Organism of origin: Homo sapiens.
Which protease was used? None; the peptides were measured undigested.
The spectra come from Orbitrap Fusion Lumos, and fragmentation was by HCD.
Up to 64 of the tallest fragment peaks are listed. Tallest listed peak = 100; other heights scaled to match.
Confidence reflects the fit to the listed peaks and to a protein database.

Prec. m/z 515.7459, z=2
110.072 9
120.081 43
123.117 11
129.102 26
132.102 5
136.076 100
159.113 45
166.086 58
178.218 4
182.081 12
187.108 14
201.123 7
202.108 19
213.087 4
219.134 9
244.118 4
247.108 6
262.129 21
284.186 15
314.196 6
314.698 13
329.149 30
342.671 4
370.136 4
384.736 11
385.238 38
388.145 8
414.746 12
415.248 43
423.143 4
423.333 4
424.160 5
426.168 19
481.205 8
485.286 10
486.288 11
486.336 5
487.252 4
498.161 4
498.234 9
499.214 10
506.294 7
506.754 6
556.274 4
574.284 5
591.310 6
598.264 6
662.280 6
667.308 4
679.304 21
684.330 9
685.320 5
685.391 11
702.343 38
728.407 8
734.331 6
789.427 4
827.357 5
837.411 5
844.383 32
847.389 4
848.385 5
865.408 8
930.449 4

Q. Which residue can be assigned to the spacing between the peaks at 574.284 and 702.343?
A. The two peaks differ by 128.059; this matches glutamine (Q), residue mass 128.059.

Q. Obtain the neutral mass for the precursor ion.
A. That works out to 1029.477 Da: (m/z − 1.00728) × 2.

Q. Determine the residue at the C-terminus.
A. Phenylalanine [F].

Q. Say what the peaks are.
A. 166.086 (y1), 329.149 (y2), 844.383 (y7), 187.108 (b2), 487.252 (b5), 574.284 (b6), 702.343 (b7), 865.408 (b8), 827.357 (y7-NH3), 556.274 (b6-H2O), 684.330 (b7-H2O), 685.320 (b7-NH3), 342.671 (b7-H2O++), 847.389 (b8-H2O), 848.385 (b8-NH3), 159.113 (a2), 837.411 (a8), 388.145 (internal-DGSQ), 120.081 (imm. F), 136.076 (imm. Y)

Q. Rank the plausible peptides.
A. {"SVKDGSQYF": 0.99}

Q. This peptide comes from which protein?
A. Copine-8 (CPNE8, Q86YQ8), residues 428 to 436.

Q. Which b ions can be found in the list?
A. b2, b5, b6, b7 and b8.

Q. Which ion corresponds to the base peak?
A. The ion imm. Y accounts for m/z 136.076: the immonium ion of tyrosine.

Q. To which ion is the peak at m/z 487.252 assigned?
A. m/z 487.252 = b5; the first 5 residues (SVKDG), charge 1+.